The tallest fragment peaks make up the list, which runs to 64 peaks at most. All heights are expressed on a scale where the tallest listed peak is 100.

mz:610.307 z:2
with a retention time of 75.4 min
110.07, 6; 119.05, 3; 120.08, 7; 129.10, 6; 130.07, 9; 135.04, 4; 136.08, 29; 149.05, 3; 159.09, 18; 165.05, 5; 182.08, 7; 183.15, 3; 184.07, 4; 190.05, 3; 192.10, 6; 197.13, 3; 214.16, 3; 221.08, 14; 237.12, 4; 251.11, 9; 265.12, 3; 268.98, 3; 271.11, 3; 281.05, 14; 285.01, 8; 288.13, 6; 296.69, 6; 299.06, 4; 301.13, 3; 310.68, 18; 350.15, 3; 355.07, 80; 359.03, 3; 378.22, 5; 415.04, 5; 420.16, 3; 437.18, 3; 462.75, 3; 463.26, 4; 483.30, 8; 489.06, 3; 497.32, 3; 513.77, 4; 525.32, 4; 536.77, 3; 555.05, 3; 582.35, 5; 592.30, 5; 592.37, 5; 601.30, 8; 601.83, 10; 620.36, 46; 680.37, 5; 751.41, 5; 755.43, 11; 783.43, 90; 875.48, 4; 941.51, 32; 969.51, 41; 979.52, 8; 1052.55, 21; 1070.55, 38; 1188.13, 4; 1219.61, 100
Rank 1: NRVLHYWTM - very high
Modified residues: none | Chemical formula: C56H82N16O13S | Calculated monoisotopic mass: 1218.5968 Da | Explained intensity: 63% | Source protein: Triple functional domain protein (TRIO, O75962) | Location: 1121-1129 | Species: Homo sapiens | Neutral mass: 1218.599 Da | Residues whose order the peaks leave open: N1-L4
Assignments:
mz,ion
251.11,y(2)+
437.18,y(3)+
483.30,b(4)+
620.36,b(5)+
310.68,b(5)++
783.43,b(6)+
969.51,b(7)+
1070.55,b(8)+
1052.55,b(8)-H2O+
592.37,a(5)+
755.43,a(6)+
941.51,a(7)+
601.30,parent-H2O++
1219.61,parent+
288.13,internal WT
301.13,internal HY
350.15,internal YW
110.07,H immonium
136.08,Y immonium
159.09,W immonium

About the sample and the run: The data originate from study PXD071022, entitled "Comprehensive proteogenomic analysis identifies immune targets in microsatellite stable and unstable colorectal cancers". The specimen is from Homo sapiens. Recorded for this sample: material: primary tumor tissue (colon); clinical group: colorectal adenocarcinoma; extract: HLA class I peptides (W6/32 immunoprecipitation). The samples were not digested with a protease. Mass spectrometer: Orbitrap Ascend.